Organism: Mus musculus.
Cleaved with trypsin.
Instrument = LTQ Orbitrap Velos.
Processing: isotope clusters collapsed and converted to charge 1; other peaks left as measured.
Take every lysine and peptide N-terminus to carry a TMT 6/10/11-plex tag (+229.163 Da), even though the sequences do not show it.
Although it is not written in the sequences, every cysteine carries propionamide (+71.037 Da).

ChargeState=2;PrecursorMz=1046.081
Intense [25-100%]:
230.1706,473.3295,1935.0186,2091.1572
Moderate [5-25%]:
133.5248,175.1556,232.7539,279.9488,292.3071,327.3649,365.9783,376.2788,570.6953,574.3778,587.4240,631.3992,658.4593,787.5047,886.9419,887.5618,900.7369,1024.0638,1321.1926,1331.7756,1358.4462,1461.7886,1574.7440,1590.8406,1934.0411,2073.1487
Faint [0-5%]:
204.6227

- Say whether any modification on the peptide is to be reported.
  The answer is no.

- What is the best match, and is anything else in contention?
  KAEGAGTEEEGTPK, 0.99

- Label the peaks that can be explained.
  {"230.17": "cleaved tag", "376.28": "y1", "473.33": "y2", "574.38": "y3", "587.42": "b1", "631.40": "y4", "658.46": "b2", "787.50": "b3", "2091.16": "p"}

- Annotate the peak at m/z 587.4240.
  The signal at m/z 587.4240 corresponds to b1, namely the first residue (K), charge 1+.